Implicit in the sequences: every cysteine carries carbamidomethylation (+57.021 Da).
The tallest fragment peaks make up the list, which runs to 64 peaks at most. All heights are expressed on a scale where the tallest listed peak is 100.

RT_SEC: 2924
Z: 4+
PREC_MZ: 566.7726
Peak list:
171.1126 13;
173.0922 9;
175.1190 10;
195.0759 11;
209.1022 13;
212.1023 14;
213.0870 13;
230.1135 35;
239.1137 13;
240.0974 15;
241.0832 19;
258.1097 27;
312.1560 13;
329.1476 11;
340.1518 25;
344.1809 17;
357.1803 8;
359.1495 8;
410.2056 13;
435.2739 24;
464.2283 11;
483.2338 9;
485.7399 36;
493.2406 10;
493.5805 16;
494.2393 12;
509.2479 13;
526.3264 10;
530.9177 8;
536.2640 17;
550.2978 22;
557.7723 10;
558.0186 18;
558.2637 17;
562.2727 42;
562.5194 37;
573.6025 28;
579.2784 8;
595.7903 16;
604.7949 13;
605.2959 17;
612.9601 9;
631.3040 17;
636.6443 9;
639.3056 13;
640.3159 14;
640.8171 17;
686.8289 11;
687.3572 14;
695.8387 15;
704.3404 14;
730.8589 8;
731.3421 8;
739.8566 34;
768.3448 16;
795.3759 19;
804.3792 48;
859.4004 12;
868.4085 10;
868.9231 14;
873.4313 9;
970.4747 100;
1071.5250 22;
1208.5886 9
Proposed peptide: QEVATQEAQAHTPGEHDFIR
Match confidence: near certain
Modifications: none | Elemental formula: C96H146N30O34 | Cleavages seen: 16 of 19 | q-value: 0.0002 | Protein match: ZP domain-containing protein (RvY_12633, A0A1D1VK81) | Location: 47-66
Annotation:
y_8 970.4747
y_14^2 804.3792
prec-H2O^4 562.2727
prec-NH3^4 562.5194
y_8^2 485.7399
a_2 230.1135
y_13^2 739.8566
b_2 258.1097
b_3-NH3 340.1518
y_3 435.2739
y_9 1071.5250
y_4 550.2978
b_2-NH3 241.0832
y_14-H2O^2 795.3759
y_11^2 isotope 640.8171
y_5^2 344.1809
y_11-H2O^2 631.3040
y_9^2 536.2640
y_10^2 isotope 605.2959
y_13^3 493.5805
y_10-H2O^2 595.7903
b_7-H2O 768.3448
y_12-NH3^2 695.8387
b_2-H2O 240.0974
y_11^2 640.3159
y_12^2 704.3404
y_5 687.3572
int. VA 171.1126
int. HT 239.1137
int. AH 209.1022
y_10^2 604.7949
b_4-H2O 410.2056
b_6-H2O 639.3056
y_15-H2O^2 859.4004
int. QEA 329.1476
y_1 175.1190
y_15^2 868.4085
y_10 1208.5886
int. AT 173.0922
y_17^3 636.6443
y_16^3 612.9601
y_7 873.4313
y_13-H2O^2 730.8589
y_13-NH3^2 731.3421
b_3 357.1803
y_15^3 579.2784

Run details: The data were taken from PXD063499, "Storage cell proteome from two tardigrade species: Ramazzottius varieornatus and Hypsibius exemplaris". The study covers Ramazzottius varieornatus and Hypsibius exemplaris. Sample details: material: storage cells; treatment: starved 48 h. Proteins were cut into peptides with trypsin. Spectra were acquired by HCD fragmentation; the instrument was Orbitrap Exploris 480.